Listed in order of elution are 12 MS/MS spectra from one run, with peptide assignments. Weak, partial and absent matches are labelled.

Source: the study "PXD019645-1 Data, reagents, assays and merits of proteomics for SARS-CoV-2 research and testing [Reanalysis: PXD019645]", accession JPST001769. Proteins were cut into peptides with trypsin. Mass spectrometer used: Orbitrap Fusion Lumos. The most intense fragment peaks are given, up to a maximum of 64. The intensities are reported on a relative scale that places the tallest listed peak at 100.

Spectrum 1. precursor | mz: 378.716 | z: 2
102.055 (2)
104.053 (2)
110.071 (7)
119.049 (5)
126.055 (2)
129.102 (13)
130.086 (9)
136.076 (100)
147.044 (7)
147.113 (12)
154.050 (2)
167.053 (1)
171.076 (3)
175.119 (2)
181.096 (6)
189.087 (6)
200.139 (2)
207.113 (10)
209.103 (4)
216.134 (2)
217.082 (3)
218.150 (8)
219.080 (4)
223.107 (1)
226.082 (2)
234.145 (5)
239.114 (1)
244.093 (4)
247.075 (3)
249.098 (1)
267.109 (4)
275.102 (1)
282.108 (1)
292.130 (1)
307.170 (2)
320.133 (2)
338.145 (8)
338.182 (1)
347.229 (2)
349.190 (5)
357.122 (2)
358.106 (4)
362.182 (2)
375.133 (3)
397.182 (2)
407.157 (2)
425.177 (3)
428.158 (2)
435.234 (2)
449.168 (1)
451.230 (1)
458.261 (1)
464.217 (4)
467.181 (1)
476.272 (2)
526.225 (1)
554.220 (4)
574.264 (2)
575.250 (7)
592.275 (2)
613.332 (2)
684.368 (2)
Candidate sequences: not identified
Neutral mass: 755.417 Da

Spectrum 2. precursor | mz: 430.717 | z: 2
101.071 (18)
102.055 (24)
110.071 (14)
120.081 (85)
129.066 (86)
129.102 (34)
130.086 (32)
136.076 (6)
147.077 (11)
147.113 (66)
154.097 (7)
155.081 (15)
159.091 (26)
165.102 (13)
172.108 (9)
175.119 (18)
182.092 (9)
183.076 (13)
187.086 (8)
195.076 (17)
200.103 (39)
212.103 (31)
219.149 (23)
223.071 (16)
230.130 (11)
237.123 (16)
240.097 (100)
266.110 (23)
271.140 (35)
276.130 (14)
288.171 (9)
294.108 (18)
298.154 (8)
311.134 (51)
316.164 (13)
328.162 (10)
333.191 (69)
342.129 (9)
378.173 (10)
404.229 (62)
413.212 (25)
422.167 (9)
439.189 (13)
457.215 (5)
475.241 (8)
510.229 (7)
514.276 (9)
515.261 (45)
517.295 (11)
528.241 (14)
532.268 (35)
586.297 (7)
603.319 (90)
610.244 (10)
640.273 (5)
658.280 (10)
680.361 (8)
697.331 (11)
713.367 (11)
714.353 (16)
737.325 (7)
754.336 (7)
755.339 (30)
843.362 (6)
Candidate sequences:
- EQAQAWK	0.75
- other	0.25
Neutral mass: 859.419 Da
What each peak is:
y1	147.113
y2	333.191
y3	404.229
y5	603.319
b5	528.241
y1-H2O	129.102
y1-NH3	130.086
y2-NH3	316.164
y4-H2O	514.276
y4-NH3	515.261
y5-NH3	586.297
y6-NH3	714.353
b2-H2O	240.097
b3-H2O	311.134
b4-H2O	439.189
b5-H2O	510.229
a1	102.055
internal QA-CO	172.108
internal QA	200.103
internal AQA	271.140
internal QAQ	328.162
Q immonium	101.071
W immonium	159.091

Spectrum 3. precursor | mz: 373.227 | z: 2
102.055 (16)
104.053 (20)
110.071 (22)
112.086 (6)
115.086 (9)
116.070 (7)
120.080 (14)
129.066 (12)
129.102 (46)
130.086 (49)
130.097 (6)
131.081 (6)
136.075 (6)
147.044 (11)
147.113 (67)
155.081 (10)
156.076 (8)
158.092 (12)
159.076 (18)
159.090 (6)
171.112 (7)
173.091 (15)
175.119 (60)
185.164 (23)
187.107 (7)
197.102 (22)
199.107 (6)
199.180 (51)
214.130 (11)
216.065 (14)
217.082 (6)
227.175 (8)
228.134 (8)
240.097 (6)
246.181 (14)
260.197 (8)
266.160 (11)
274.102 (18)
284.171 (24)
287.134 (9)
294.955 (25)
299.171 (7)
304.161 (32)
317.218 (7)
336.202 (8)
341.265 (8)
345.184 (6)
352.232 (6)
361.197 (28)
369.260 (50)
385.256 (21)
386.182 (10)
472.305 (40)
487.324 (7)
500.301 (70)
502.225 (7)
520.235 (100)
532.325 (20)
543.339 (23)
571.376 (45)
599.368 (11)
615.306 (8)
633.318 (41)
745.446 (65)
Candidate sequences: not identified
Neutral mass: 744.439 Da

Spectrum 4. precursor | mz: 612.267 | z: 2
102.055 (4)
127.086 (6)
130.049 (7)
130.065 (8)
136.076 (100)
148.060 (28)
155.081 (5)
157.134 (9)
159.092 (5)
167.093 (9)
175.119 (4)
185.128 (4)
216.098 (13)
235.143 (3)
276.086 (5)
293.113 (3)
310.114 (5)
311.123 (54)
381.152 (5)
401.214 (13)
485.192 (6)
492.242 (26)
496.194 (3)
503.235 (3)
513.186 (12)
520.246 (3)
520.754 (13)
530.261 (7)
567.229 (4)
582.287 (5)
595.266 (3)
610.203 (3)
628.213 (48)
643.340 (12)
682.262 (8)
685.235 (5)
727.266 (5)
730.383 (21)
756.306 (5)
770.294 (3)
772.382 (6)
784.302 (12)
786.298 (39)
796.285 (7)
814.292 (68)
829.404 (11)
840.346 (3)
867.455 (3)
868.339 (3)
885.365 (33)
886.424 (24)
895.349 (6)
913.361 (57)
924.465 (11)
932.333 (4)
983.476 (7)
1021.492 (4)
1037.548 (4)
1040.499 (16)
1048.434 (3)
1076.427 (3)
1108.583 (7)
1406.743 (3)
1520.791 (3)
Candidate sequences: no reliable match
Neutral mass: 1222.519 Da
Part of the spectrum fits: ALGPGGELEPER (2+, m/z 612.81): y1 175.119, b2 185.128, y3 401.214, b7 582.287, y5 643.340, y6 772.382, y7 829.404, y8 886.424, y9 983.476, y10 1040.499

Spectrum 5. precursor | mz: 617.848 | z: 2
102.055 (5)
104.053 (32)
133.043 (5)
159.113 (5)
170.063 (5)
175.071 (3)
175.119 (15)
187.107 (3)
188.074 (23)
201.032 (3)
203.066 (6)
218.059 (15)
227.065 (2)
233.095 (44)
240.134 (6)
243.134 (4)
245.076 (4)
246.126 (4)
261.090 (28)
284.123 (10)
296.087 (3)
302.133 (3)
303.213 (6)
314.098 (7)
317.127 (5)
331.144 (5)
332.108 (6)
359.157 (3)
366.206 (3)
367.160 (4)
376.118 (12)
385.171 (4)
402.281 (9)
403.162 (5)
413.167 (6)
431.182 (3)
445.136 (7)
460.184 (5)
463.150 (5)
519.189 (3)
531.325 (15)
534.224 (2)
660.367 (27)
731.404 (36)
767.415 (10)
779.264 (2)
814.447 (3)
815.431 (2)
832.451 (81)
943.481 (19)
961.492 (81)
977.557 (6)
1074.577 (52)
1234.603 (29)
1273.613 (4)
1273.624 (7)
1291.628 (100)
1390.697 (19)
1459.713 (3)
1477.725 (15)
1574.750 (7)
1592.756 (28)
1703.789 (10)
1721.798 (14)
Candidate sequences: unidentified
Neutral mass: 1233.681 Da

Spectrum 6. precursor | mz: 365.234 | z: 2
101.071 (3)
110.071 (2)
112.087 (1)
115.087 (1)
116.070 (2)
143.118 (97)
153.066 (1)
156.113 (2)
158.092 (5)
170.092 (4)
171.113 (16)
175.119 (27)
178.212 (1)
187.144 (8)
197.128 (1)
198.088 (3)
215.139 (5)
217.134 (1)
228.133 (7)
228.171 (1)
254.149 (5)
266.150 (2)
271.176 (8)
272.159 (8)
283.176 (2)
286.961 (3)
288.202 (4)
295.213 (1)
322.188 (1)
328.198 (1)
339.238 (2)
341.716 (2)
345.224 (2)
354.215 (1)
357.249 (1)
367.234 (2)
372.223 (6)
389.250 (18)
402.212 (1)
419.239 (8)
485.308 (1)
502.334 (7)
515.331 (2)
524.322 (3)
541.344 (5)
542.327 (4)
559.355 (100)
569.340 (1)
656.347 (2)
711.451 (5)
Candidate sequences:
- GLGLTLR	0.40
- GLGITIR	0.40
- other	0.20
Leucine and isoleucine cannot be told apart here.
Neutral mass: 728.453 Da
What each peak is for the first candidate:
y1	175.119
y2	288.202
y3	389.250
y4	502.334
y5	559.355
b2	171.113
b3	228.133
y1-NH3	158.092
y2-NH3	271.176
y3-NH3	372.223
y4-NH3	485.308
y5-H2O	541.344
y5-NH3	542.327
a2	143.118
internal LT-CO	187.144
internal LT-H2O	197.128
internal LT	215.139
internal GLT-H2O	254.149
internal GLT	272.159
R-NH3 immonium	112.087

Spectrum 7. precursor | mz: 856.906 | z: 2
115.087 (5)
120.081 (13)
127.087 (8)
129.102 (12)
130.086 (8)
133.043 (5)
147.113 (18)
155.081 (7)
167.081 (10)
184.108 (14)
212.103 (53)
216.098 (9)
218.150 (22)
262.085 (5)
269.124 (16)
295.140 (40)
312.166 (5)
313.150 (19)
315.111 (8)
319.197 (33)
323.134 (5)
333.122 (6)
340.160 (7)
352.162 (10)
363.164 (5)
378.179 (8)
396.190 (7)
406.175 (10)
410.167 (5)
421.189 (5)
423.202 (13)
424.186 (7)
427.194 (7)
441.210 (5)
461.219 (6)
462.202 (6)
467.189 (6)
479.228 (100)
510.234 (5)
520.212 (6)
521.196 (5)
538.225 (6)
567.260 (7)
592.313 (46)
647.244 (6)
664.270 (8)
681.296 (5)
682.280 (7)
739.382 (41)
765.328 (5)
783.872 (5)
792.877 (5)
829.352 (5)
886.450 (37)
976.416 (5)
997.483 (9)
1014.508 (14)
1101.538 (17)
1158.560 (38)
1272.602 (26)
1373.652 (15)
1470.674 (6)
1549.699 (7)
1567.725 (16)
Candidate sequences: no confident match
Neutral mass: 1711.797 Da

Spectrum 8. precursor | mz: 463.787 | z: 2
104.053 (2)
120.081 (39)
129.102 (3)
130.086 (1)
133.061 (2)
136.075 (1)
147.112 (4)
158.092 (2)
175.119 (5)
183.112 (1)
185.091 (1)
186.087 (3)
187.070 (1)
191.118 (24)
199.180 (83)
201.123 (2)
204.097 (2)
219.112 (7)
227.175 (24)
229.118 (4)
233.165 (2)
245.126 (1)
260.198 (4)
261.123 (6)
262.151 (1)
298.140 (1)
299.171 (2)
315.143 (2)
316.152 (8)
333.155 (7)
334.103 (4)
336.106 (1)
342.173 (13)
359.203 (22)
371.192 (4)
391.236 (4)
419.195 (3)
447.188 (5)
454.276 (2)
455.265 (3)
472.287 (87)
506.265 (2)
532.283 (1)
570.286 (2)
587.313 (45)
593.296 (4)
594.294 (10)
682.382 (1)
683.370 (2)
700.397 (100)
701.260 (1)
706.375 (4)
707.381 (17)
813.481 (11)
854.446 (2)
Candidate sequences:
- LIIDLPSR	0.99
Backbone bonds with an ion: 7 of 7
Neutral mass: 925.559 Da
What each peak is:
y1	175.119
y2	262.151
y3	359.203
y4	472.287
y5	587.313
y6	700.397
y7	813.481
b2	227.175
y1-NH3	158.092
y2-NH3	245.126
y3-NH3	342.173
y4-H2O	454.276
y5-NH3	570.286
y6-H2O	682.382
y6-NH3	683.370
a2	199.180
internal PS	185.091
internal ID-CO	201.123
internal ID	229.118
Another precursor seems to contribute: AFLSDMIK (2+, m/z 462.75): y1 147.112, b2 219.112, y2 260.198, y3 391.236, y4 506.265, y5 593.296, y6 706.375

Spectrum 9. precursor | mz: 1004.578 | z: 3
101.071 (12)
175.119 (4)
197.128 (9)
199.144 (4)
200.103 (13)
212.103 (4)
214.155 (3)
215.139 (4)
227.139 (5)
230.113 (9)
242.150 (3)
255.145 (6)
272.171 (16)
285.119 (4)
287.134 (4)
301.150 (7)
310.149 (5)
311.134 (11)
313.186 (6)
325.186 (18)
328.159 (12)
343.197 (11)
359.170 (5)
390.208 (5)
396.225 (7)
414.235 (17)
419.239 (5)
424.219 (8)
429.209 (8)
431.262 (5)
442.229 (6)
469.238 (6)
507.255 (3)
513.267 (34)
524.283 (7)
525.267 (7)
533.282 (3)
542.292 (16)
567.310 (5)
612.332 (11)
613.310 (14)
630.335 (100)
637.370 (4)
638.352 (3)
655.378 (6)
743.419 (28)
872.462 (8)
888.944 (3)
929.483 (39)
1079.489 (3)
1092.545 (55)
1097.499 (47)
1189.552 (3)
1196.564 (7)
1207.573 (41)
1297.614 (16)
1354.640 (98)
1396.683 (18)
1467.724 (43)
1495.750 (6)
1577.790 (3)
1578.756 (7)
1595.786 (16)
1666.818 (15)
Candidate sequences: unidentified
Neutral mass: 3010.712 Da

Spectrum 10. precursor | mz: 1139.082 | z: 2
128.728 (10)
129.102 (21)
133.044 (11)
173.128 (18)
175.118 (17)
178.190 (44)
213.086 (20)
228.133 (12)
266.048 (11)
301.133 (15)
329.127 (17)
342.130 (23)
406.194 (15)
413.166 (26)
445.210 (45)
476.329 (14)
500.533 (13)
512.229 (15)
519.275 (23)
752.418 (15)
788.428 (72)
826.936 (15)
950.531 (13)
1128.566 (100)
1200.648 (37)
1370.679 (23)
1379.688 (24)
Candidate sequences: none found
Neutral mass: 2276.149 Da

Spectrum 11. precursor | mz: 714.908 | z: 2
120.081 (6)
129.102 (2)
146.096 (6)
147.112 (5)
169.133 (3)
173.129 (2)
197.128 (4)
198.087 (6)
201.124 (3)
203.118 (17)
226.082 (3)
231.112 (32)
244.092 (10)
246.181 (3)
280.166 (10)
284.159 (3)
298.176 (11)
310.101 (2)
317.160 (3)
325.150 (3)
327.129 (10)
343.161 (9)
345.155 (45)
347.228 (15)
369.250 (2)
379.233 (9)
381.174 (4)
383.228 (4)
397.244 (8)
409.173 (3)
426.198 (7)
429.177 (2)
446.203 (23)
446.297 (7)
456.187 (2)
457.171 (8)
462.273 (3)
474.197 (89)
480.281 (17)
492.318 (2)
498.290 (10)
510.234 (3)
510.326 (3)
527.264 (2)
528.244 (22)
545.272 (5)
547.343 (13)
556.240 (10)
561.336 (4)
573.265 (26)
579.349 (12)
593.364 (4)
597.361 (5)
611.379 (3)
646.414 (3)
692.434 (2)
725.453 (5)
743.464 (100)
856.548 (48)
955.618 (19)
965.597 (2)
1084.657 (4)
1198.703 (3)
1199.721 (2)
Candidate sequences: no reliable match
Neutral mass: 1427.801 Da

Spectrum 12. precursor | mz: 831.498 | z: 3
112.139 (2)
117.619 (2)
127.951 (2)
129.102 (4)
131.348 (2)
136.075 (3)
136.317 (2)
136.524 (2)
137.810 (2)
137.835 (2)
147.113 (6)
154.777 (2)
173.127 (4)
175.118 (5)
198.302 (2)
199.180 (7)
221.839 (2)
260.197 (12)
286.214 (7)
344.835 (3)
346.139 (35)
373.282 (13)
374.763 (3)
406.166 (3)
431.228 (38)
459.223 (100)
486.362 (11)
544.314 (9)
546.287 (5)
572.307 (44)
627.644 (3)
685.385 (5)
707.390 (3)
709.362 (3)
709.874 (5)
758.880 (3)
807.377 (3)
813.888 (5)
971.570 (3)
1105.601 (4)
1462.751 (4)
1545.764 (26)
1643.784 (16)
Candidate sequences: unknown
Neutral mass: 2491.472 Da